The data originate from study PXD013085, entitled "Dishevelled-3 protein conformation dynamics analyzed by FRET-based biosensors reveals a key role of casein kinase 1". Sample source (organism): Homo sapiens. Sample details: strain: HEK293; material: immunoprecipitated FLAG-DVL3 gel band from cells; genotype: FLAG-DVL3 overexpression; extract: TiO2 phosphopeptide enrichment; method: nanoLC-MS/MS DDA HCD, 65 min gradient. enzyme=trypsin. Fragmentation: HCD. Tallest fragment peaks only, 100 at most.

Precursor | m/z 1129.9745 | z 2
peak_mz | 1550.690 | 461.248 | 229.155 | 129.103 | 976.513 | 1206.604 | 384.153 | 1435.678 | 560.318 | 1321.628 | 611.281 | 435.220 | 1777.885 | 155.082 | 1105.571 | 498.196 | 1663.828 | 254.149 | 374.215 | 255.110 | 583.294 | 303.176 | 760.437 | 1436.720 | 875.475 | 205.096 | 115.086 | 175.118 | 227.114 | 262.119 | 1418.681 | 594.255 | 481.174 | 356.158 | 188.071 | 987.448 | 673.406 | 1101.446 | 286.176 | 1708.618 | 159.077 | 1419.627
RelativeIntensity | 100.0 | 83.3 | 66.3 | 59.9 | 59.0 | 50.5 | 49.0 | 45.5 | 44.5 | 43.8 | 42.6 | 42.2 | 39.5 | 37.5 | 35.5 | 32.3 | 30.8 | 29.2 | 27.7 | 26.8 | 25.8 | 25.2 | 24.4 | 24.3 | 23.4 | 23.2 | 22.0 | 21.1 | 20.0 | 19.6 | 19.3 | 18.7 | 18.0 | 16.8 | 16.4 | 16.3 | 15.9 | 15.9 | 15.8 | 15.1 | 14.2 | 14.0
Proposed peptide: GS[+79.9663]QENLDNDTETDSLVSAQR - secure, 99%
Mods: phosphorylation on S2 | Formula: C85H140N27O43P | Monoisotopic mass: 2257.9336 Da | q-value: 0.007 | Protein: Segment polarity protein dishevelled homolog DVL-3 (DVL3, Q92997) | Position in protein: 124-143 | Species: Homo sapiens | Neutral mass: 2257.934 Da | Cleavage: one end was not made by the enzyme | Stretches of unproven order: S2-L6, T10-E11
Explained peaks: 1550.690: y14, 461.248: y4, 976.513: y9, 1206.604: y11, 384.153: b4-H3PO4, 1435.678: y13, 560.318: y5, 1321.628: y12, 611.281: b6-H3PO4, 498.196: b5-H3PO4, 374.215: y3, 255.110: b3-H3PO4, 303.176: y2, 760.437: y7, 875.475: y8, 175.118: y1, 673.406: y6, 1101.446: y19++, 159.077: internal-SA